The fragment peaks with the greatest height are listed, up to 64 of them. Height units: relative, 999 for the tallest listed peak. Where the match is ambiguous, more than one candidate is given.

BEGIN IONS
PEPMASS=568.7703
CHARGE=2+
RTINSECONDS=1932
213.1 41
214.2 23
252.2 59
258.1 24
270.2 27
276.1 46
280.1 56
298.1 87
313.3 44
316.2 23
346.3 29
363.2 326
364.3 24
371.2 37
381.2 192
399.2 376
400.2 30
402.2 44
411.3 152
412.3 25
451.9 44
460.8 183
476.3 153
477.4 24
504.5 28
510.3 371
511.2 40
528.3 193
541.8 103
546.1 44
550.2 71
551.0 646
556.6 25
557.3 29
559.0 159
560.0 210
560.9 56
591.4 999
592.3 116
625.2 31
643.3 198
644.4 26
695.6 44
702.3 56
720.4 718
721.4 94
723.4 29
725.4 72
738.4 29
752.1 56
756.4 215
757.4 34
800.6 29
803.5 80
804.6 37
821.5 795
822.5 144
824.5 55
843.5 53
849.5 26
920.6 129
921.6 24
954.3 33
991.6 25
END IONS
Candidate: ESVTEDLSEK - very high, 99%
Elemental formula: C46H77N11O22
Calculated monoisotopic mass: 1135.5245 Da
Share of listed intensity explained: 68%
Bond coverage: 7 of 9
Species: Butyrivibrio fibrisolvens
Assigned peaks: 258.1 [y2-H2O], 276.1 [y2], 298.1 [b3-H2O], 316.2 [b3], 346.3 [y3-NH3], 363.2 [y3], 364.3 [y3 isotope], 399.2 [b4-H2O], 400.2 [b4-H2O isotope], 411.3 [y7++], 460.8 [y8++], 476.3 [y4], 477.4 [y4 isotope], 528.3 [b5-H2O], 560.0 [parent-H2O++], 591.4 [y5], 592.3 [y5 isotope], 643.3 [b6-H2O], 644.4 [b6-H2O isotope], 702.3 [y6-H2O], 720.4 [y6], 721.4 [y6 isotope], 756.4 [b7-H2O], 757.4 [b7-H2O isotope], 803.5 [y7-H2O], 804.6 [y7-H2O isotope], 821.5 [y7], 822.5 [y7 isotope], 843.5 [b8-H2O], 920.6 [y8], 921.6 [y8 isotope]

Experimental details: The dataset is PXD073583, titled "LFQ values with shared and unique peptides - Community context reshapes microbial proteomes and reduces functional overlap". The sample: medium: YCFA medium. Digestion protease: trypsin. The fragments were produced by CID. The fragment scans are low resolution (about ±0.5 m/z).